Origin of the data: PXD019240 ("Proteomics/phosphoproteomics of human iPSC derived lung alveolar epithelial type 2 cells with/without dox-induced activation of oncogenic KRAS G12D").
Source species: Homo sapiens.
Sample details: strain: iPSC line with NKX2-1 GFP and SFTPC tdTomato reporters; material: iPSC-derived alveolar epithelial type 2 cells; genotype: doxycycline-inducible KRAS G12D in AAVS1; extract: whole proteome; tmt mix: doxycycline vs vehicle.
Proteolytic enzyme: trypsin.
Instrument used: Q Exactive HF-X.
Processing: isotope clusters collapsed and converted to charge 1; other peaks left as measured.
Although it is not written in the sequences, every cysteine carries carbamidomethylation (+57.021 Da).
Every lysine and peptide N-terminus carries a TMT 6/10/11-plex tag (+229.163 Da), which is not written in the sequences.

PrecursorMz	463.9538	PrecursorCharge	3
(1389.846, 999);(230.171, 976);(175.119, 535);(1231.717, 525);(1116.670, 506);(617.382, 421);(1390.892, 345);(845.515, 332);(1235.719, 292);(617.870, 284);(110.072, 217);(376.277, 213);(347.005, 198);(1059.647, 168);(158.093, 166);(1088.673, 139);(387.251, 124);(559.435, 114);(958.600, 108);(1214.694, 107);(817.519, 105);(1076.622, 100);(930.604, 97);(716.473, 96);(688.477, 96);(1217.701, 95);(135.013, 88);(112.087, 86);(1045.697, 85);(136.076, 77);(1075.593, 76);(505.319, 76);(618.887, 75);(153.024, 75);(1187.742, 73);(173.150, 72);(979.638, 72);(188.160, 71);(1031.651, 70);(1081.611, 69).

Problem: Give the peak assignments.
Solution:
1389.846  precursor
230.171  whole tag
175.119  y1
1116.670  b6
845.515  b3
1059.647  b5
158.093  y1-NH3
1088.673  a6
559.435  a1
958.600  b4
817.519  a3
930.604  a4
716.473  b2
688.477  a2
112.087  imm R-NH3
1031.651  a5

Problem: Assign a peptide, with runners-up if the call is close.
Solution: KEELTGVR
Confidence: 99%